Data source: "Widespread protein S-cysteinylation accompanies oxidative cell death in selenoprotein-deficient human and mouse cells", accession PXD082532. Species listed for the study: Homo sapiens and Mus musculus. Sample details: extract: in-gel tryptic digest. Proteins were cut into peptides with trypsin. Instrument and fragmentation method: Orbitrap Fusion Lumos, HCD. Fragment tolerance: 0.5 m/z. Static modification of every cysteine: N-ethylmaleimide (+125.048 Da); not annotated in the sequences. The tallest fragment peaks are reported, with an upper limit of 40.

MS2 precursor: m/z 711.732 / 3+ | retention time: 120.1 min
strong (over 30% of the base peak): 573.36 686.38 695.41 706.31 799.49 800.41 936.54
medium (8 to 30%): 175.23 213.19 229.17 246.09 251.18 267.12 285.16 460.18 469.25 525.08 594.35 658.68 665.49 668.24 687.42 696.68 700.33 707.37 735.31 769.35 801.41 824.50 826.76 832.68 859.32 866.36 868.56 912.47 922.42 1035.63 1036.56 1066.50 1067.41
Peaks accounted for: [(175.23, "y1"), (229.17, "y2-NH3"), (246.09, "y2"), (267.12, "b2-H2O"), (285.16, "b2"), (460.18, "y4"), (573.36, "y5"), (686.38, "y6"), (687.42, "y6 13C"), (799.49, "y7"), (800.41, "y14^2"), (868.56, "y15^2"), (912.47, "b7"), (936.54, "y8"), (1066.50, "b9-H2O"), (1067.41, "b9-H2O 13C")]
Rank 1: [Acetyl]-QNLHFTEATLHLLLTLAR [0.75]